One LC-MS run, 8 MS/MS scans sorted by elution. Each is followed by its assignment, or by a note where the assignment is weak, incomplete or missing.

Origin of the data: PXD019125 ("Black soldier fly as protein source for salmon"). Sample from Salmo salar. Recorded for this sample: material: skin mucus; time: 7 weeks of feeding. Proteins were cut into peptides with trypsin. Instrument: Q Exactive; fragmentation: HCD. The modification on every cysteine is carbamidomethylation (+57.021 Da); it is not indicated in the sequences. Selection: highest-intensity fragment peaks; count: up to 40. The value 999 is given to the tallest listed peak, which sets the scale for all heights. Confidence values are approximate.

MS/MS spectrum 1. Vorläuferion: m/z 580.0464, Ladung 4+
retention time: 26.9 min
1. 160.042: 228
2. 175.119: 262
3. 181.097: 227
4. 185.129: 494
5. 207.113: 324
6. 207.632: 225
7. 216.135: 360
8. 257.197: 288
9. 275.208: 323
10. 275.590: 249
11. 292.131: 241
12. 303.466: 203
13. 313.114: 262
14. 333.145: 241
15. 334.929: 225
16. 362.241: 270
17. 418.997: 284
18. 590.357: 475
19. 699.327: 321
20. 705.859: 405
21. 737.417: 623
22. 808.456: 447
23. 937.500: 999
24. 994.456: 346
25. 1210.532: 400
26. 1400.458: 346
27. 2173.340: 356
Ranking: {"KTTVENSQQAYQEAFDISKK selected as M+2": "90%"}
Peak assignments:
  257.197 y2-18
  275.208 y2
  362.241 y3
  590.357 y5
  705.859 y12-17^2
  737.417 y6
  808.456 y7
  937.500 y8

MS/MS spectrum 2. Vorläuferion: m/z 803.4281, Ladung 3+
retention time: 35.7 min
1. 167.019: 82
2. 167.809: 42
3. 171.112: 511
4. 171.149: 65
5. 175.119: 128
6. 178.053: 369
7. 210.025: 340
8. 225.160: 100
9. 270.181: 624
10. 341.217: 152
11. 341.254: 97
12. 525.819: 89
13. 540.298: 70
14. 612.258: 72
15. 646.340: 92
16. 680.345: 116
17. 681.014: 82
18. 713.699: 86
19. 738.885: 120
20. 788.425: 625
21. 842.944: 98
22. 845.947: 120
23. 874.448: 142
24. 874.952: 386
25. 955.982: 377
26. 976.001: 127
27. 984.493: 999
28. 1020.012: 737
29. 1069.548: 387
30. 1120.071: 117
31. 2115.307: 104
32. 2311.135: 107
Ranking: {"VAVVAGYGDVGKGCVQALRGFGAR selected as M+1": "90%"}
Organism: Salmo salar
Peak assignments:
  171.112 b2
  175.119 y1
  270.181 b3
  341.217 internal AVVA
  646.340 y12^2
  738.885 y14^2
  788.425 y15^2
  845.947 y16^2
  874.448 y17^2
  874.952 y17^2 isotope
  955.982 y18^2
  984.493 y19^2
  1020.012 y20^2
  1069.548 y21^2

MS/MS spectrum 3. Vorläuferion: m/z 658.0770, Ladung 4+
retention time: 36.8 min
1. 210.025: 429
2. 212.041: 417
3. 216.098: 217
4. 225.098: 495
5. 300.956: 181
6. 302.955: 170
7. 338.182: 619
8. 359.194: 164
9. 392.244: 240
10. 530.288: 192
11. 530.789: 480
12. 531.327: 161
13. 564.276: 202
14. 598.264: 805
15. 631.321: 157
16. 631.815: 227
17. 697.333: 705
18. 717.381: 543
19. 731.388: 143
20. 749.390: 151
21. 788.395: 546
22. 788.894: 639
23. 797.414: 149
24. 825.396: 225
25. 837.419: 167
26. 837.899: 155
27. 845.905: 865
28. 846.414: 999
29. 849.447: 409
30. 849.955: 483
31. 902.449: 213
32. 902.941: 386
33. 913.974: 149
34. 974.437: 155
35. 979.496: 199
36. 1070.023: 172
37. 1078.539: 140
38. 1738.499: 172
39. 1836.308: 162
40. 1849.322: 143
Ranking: {"SHLMEVQLN[+0.9840]GGSISDKVDWARER selected as M+1": "90%"}
Peak assignments:
  225.098 b2
  338.182 b3
  359.194 y5^2
  530.288 y8^2
  530.789 y8^2 isotope
  564.276 y15^3
  598.264 b5
  631.321 y10^2
  697.333 b6
  717.381 y5
  731.388 y12^2
  788.395 y14^2
  788.894 y14^2 isotope
  825.396 b7
  845.905 y15^2
  902.449 y16^2

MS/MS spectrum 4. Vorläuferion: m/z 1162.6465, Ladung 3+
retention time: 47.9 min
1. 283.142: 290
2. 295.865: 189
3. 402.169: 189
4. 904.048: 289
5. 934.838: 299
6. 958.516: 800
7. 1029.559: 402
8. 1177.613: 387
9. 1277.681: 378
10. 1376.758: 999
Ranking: {"IGGIGTVPVGRVETGTLKAGMIVTFAPANVTTEVK selected as M+2": "60%", "something unlisted": "40%"}
Peak assignments:
  283.142 internal PAN
  958.516 y9
  1029.559 y10
  1277.681 y12
  1376.758 y13

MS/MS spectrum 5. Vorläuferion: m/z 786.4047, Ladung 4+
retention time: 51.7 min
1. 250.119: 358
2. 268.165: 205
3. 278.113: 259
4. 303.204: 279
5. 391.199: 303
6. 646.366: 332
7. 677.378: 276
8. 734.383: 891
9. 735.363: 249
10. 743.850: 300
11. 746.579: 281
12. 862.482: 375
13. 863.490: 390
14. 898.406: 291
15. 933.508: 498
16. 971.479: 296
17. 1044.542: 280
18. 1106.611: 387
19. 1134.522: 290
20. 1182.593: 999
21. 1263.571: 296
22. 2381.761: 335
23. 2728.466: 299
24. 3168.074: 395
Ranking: {"SITPLGGFVHYGEVTNDFVMLKGCTIGVK selected as M+3": "55%", "something unlisted": "45%"}
Peak assignments:
  268.165 internal PLG
  303.204 y3
  677.378 y6
  734.383 y7
  862.482 y8
  863.490 y8 isotope
  1106.611 y10

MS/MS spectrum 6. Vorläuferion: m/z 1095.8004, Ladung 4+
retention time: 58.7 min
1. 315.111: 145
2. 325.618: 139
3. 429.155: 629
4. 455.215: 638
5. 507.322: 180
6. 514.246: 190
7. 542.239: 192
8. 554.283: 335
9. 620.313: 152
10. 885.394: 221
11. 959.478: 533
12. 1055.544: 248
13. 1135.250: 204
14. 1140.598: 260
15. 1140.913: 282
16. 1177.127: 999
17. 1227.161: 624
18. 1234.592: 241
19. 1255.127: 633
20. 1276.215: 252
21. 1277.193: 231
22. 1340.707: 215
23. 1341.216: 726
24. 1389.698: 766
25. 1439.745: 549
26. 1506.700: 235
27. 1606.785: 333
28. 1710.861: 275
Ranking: {"YIEPIEDVPCGN[+0.9840]IVGLVGVDQYLVKTGTITTFEQAHNMR selected as M+2": "40%", "YIEPIEDVPCGNIVGLVGVDQYLVKTGTITTFEQAHNMR selected as M+3": "15%", "something unlisted": "45%"}
Peak assignments (first sequence):
  315.111 internal PCG
  455.215 internal PIED
  554.283 internal PIEDV
  885.394 y7
  959.478 b8
  1055.544 y18^2
  1255.127 y22^2
  1389.698 y25^2
  1606.785 y14

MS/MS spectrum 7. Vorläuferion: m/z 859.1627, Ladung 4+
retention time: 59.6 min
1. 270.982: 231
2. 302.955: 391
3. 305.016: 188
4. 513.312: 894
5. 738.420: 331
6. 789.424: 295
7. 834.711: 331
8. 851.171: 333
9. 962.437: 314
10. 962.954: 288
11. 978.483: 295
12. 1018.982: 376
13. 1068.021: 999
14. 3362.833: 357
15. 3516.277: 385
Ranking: {"GKIGLDYCN[+0.9840]YLVLDEADRMLDMGFEPQIR selected as M+1": "50%", "GKIGLDYCNYLVLDEADRMLDMGFEPQIR selected as M+2": "10%", "something unlisted": "40%"}
Peak assignments (first sequence):
  513.312 y4
  789.424 y6
  962.437 b17-17^2
  1068.021 y18^2

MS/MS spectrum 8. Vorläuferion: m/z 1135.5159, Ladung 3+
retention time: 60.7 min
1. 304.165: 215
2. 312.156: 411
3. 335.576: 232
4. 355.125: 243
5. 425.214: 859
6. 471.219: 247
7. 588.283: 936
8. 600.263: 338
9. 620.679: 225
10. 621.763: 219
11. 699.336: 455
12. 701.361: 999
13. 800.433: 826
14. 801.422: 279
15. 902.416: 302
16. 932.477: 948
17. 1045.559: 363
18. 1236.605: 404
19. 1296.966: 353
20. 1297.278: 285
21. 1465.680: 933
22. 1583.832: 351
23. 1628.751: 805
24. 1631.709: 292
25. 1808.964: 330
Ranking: {"VEN[+0.9840]GAQVPVDPSSYGQFYGGDCYLVLYSYR": "50%", "VENGAQ[+0.9840]VPVDPSSYGQFYGGDCYLVLYSYR": "40%"}
Organism: Salmo salar
Peak assignments (first sequence):
  312.156 internal PVD
  425.214 y3
  588.283 y4
  600.263 b6
  699.336 b7
  701.361 y5
  800.433 y6
  1236.605 y9
  1465.680 y12
  1628.751 y13